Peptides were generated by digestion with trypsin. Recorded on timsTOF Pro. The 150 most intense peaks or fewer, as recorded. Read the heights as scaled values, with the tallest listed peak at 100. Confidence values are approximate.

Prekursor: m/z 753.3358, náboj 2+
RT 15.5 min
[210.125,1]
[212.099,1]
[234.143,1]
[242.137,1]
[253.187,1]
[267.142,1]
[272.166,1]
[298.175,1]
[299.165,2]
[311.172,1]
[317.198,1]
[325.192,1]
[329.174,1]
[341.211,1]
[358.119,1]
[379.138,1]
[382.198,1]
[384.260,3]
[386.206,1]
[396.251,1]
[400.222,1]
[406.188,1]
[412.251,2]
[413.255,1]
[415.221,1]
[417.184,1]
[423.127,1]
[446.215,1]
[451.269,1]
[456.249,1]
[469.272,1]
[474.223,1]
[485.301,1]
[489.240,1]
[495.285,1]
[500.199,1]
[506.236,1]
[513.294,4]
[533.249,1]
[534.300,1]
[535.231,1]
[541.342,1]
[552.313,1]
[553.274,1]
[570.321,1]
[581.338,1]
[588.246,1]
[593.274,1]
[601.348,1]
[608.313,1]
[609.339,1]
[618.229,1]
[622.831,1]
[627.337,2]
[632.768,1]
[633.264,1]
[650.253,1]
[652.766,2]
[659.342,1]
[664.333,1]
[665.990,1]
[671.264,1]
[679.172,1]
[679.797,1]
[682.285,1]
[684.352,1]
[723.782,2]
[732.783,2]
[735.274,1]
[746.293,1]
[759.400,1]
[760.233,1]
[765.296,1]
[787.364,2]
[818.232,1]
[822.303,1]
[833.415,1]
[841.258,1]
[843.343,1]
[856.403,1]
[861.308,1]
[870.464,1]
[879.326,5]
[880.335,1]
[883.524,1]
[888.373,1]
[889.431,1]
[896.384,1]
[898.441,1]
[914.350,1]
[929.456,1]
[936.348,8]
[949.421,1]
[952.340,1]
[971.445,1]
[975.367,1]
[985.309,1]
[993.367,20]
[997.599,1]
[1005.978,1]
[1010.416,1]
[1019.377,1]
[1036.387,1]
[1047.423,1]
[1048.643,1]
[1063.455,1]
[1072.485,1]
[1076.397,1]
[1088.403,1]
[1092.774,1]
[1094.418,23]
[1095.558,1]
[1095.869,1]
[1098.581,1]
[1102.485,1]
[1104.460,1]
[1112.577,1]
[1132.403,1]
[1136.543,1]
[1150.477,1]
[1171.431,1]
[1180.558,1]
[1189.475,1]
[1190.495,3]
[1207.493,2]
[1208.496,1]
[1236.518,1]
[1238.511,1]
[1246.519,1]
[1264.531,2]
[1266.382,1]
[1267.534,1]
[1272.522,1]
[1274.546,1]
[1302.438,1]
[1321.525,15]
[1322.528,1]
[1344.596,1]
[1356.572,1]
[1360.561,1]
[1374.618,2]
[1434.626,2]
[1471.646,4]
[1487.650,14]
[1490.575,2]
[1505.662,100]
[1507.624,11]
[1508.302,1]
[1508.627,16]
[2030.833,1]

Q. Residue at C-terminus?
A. K, that is, lysine.

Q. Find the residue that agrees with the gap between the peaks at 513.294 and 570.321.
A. Spacing 57.027 -> glycine (G), residue mass 57.021.

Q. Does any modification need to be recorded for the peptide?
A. None.

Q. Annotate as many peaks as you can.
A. 234.143: y2, 406.188: y4, 535.231: y5, 650.253: y6, 765.296: y7, 822.303: y8, 879.326: y9, 936.348: y10, 993.367: y11, 1094.418: y12, 1207.493: y13, 1264.531: y14, 632.768: y14²⁺, 1321.525: y15, 1434.626: y16, 299.165: b4, 412.251: b5, 513.294: b6, 570.321: b7, 627.337: b8, 684.352: b9, 856.403: b11, 971.445: b12, 1272.522: b15, 861.308: y9-H2O, 975.367: y11-H2O, 1076.397: y12-H2O, 1189.475: y13-H2O, 1190.495: y13-NH3, 1246.519: y14-H2O, 652.766: y15-NH3²⁺, 495.285: b6-H2O, 552.313: b7-H2O, 609.339: b8-H2O, 485.301: a6, 1505.662: p, 413.255: b5+i, 880.335: y9+i, 1208.496: y13+i, 1322.528: y15+i

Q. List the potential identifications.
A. ALGGLTGGGGDDEGDSK (confident)

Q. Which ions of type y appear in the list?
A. y2, y4, y5, y6, y7, y8, y9, y10, y11, y12, y13, y14, y15 and y16.

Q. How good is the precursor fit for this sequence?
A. That is an error of -4.7 ppm, since the calculated m/z is 753.3393.